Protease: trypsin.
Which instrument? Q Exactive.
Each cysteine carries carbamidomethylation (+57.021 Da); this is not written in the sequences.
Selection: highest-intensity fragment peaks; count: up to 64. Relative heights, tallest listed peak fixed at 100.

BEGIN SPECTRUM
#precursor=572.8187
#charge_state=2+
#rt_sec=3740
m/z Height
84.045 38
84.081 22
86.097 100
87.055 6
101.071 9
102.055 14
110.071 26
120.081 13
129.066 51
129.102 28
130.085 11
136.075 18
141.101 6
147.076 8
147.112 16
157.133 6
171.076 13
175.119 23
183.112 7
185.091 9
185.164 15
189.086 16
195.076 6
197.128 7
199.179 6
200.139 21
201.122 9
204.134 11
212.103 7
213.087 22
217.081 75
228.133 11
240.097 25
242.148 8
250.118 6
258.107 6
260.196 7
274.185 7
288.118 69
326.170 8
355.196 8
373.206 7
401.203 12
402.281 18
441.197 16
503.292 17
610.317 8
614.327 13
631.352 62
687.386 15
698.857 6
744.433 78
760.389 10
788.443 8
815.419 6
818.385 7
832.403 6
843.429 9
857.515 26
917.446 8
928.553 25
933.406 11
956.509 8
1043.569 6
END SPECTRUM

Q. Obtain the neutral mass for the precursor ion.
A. The value is 1143.623 Da, the product of (m/z − 1.00728) and 2.

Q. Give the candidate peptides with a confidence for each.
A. TDALIQNTIR
Est. probability: 0.99

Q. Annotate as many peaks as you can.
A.
imm Q-NH3	84.045
imm L/I	86.097
imm N	87.055
imm Q	101.071
y1	175.119
a2	189.086
b2	217.081
IQ internal	242.148
b3	288.118
a4	373.206
b4	401.203
y4	503.292
y5-NH3	614.327
y5	631.352
y6	744.433
y7	857.515
y8	928.553